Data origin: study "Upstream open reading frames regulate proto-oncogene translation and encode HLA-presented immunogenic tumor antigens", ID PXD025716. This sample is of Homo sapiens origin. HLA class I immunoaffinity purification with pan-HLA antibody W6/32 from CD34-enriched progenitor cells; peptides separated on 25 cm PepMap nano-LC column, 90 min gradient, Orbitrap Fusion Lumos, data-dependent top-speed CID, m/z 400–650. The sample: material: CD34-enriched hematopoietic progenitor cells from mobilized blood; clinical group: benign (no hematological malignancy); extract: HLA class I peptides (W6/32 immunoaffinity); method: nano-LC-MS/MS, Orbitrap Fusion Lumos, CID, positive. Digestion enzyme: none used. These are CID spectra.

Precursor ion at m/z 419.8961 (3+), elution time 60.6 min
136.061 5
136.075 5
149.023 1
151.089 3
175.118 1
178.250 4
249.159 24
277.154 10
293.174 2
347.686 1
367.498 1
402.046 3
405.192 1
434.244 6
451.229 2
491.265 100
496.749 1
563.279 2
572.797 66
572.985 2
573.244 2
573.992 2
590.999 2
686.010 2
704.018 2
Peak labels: y1 175.118; y3 451.229; y6++ 434.244; y7++ 491.265; y8++ 572.797; b2 277.154; b5++ 347.686; a2 249.159; imm(Y) 136.075
Peptide matches:
- IYNFRIFER (confidence 99%)
Modifications: none
Chemical formula: C60H88N16O14
Calculated mass: 1256.6666 Da
Bond coverage: 6 of 8
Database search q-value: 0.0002
Protein match: Ubiquitin-associated domain-containing protein 2 (UBAC2, Q8NBM4)
Taxon: Homo sapiens
Order not shown by the fragments: F4-R5, F7-E8